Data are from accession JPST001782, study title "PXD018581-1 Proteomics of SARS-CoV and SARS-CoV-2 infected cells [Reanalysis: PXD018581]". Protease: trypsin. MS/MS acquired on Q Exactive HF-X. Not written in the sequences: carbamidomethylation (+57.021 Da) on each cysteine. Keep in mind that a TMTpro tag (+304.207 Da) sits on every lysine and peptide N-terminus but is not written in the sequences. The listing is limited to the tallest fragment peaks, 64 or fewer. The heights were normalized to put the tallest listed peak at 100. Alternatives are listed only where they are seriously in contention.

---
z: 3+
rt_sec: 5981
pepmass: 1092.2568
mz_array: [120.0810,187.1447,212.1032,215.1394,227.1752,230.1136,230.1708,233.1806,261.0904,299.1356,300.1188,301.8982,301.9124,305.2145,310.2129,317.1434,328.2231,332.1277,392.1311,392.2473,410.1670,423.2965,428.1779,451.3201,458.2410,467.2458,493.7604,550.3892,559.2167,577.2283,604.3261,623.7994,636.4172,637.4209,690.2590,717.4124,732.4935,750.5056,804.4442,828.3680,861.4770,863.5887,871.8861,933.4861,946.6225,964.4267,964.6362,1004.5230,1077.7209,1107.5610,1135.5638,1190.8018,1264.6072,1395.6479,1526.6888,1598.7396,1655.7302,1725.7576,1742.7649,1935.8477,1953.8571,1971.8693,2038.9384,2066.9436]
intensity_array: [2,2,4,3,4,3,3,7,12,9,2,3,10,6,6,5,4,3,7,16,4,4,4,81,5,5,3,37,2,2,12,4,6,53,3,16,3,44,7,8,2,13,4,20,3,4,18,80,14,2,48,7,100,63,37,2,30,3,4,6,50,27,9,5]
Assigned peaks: y1 +K = 451.32 | y2 +V = 550.39 | y3 +S = 637.42 | y4 +L = 750.51 | y5 +L = 863.59 | y6 +T = 964.64 | y7 +L = 1077.72 | y8 +L = 1190.80 | b1 +S = 392.25 | b3 +PD = 604.33 | b4 +L = 717.41 | b5 +S = 804.44 | b6 +E = 933.49 | b7 +A = 1004.52 | b8 +M = 1135.56 | b9 +E = 1264.61 | b10 +M = 1395.65 | b11 +M = 1526.69 | b12 +E = 1655.73 | b13 +S = 1742.76 | b15 +QT = 1971.87 | y4-H2O = 732.49 | y5-H2O++ = 423.30 | y6-H2O = 946.62 | b15-H2O = 1953.86 | b16-H2O = 2066.94 | int. TL-CO = 187.14 | int. QT-H2O = 212.10 | int. TL = 215.14 | int. LL = 227.18 | int. QT = 230.11 | int. ME = 261.09 | int. SQT-H2O = 299.14 | int. TLL-H2O = 310.21 | int. SQT = 317.14 | int. TLL = 328.22 | int. EAM = 332.13 | int. MEM = 392.13 | intact tag = 305.21
Possible identities:
#1 SPDLSEAMEMMESQTLLLTLLSVK [firm]
Modifications: only the fixed ones | Chemical formula: C130[13C]14H246N28[15N]4O46S3 | Error: +2.4 ppm | Backbone bonds with an ion: 21 of 23 | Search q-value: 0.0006 | Neutral mass: 3273.749 Da